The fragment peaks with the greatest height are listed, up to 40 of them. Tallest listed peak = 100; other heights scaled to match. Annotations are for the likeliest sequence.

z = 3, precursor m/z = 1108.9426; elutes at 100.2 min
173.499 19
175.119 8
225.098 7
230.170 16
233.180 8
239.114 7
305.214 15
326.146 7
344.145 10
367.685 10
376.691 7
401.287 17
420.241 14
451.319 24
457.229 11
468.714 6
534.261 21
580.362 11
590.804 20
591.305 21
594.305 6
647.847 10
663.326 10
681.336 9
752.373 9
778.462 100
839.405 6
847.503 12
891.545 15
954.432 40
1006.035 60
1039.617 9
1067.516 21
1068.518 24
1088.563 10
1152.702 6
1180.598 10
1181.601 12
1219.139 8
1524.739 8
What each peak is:
* 778.462 = y_4
* 954.432 = b_7
* 451.319 = y_1
* 1068.518 = b_8+i
* 1067.516 = b_8
* 305.214 = intact tag
* 891.545 = y_5
* 420.241 = b_1
* 1181.601 = b_9+i
* 457.229 = LLDD internal
* 580.362 = y_2
* 663.326 = b_4-H2O
* 344.145 = LDD internal
* 1180.598 = b_9
* 681.336 = b_4
* 752.373 = b_5
* 225.098 = HS internal
* 326.146 = THS internal
* 239.114 = TH internal
* 594.305 = b_3
* 839.405 = b_6
Ranked matches:
* [TMTpro]-DSSSASDILLDDIVLTHSLFLPTEK[TMTpro] (confidence 99%)
Modifications: a TMTpro tag on the N-terminus and a TMTpro tag on K25; Precursor error: +1.9 ppm; Backbone bonds with an ion: 12 of 24; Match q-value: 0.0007; Measured neutral mass: 3323.806 Da; Residues whose order the peaks leave open: L10-F20, P22-T23

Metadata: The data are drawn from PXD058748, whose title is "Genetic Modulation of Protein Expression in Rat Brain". Taxonomy: Rattus norvegicus. Sample details: material: whole brain. Digestion of the proteins employed trypsin. Recorded with HCD fragmentation (instrument: Orbitrap Fusion).